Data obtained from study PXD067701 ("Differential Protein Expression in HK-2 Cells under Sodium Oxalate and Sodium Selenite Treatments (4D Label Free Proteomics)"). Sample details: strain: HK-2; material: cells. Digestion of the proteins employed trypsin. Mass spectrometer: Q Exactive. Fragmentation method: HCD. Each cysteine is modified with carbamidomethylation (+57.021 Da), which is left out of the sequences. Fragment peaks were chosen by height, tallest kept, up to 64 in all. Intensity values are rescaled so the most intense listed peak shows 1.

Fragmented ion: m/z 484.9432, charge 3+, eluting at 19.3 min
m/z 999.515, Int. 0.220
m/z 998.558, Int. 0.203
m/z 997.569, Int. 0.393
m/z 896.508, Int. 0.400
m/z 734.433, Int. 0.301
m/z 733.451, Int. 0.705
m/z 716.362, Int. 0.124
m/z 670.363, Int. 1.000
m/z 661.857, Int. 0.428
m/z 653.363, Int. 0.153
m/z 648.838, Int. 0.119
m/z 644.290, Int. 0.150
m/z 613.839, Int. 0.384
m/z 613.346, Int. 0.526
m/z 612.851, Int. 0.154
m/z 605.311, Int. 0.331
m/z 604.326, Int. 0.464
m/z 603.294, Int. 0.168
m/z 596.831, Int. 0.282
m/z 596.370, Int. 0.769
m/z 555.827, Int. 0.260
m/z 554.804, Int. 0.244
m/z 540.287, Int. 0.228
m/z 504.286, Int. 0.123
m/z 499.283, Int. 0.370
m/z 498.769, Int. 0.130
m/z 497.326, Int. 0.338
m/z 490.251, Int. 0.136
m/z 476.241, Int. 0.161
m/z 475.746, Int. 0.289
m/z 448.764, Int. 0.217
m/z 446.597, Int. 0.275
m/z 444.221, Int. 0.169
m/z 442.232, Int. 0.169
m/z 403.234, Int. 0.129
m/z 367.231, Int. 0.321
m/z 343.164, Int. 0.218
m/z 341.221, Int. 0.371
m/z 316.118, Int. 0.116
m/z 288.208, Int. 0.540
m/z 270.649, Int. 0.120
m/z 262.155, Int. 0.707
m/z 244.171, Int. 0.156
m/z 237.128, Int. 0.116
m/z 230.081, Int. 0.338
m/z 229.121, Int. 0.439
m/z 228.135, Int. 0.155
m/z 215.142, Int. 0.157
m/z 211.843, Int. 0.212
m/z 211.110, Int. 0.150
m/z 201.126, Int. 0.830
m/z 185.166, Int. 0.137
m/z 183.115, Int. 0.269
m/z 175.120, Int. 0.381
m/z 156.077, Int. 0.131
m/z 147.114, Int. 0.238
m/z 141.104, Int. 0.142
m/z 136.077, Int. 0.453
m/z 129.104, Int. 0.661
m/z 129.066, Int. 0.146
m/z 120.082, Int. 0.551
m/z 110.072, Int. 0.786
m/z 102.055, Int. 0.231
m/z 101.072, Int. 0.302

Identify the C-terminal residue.
K = lysine.

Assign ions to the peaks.
- 147.114: y1
- 244.171: y2
- 341.221: y3
- 497.326: y4
- 733.451: y6
- 367.231: y6++
- 896.508: y7
- 448.764: y7++
- 997.569: y8
- 499.283: y8++
- 555.827: y9++
- 613.346: y10++
- 670.363: y11++
- 228.135: b2
- 343.164: b3
- 605.311: b10++
- 129.104: y1-H2O
- 604.326: y10-H2O++
- 661.857: y11-NH3++
- 211.110: b2-NH3
- 201.126: int(DL-CO)
- 215.142: int(LT)
- 229.121: int(DL)
- 110.072: immonium H
- 136.077: immonium Y

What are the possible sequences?
INDLTYHVRPPK [99%]